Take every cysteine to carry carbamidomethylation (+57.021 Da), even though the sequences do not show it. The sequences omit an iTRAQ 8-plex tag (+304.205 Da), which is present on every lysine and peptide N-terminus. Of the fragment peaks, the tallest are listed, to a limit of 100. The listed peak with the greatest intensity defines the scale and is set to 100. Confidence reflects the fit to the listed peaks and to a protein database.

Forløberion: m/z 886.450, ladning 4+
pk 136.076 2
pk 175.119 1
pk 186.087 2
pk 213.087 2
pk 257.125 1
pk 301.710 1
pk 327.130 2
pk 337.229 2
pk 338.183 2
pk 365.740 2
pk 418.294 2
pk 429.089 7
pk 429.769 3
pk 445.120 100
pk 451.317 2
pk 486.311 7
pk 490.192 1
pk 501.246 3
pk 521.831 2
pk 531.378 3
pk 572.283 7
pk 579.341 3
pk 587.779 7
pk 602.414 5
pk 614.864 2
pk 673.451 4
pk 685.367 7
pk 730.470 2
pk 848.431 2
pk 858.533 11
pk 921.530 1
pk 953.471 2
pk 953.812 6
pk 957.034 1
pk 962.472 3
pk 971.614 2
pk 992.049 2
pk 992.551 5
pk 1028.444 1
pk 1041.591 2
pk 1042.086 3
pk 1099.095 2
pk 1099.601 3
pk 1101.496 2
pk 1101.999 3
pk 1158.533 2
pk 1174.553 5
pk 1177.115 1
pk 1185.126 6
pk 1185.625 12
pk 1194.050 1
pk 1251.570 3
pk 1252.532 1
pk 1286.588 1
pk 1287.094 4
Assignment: LLAAGQLADALSQFHAAVDGDPDNYIAYYR
ID confidence: 99%
Competing matches: -
Calculated monoisotopic mass: 3541.7785 Da | Explained intensity: 42% | Source protein: DnaJ homolog subfamily C member 3 (Dnajc3, Q9R0T3) | Location: 47-76
Peak annotations: 136.076 -> imm(Y) | 175.119 -> y1 | 257.125 -> int AGQ | 327.130 -> int PDN | 338.183 -> y2 | 418.294 -> b1 | 490.192 -> int PDNY | 501.246 -> y3 | 531.378 -> b2 | 572.283 -> y4 | 587.779 -> y9++ | 602.414 -> b3 | 673.451 -> b4 | 685.367 -> y5 | 730.470 -> b5 | 848.431 -> y6 | 858.533 -> b6 | 962.472 -> y7 | 971.614 -> b7 | 992.049 -> b17++ | 992.551 -> b17++ isotope | 1041.591 -> b18++ | 1042.086 -> b18++ isotope | 1099.095 -> b19++ | 1099.601 -> b19++ isotope | 1101.496 -> y19++ | 1101.999 -> y19++ isotope | 1174.553 -> y9 | 1185.126 -> b21++ | 1185.625 -> b21++ isotope | 1286.588 -> y23++

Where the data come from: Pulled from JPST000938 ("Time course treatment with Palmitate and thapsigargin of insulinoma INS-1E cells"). Sample origin: Rattus rattus. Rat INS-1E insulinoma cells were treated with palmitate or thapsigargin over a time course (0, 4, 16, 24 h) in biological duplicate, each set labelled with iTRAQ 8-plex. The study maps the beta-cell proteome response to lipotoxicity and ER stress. The sample: material: INS-1E insulinoma cells; strain: INS-1E. The digesting enzyme was trypsin. The measurements used LTQ Orbitrap Velos as the mass spectrometer and HCD for fragmentation.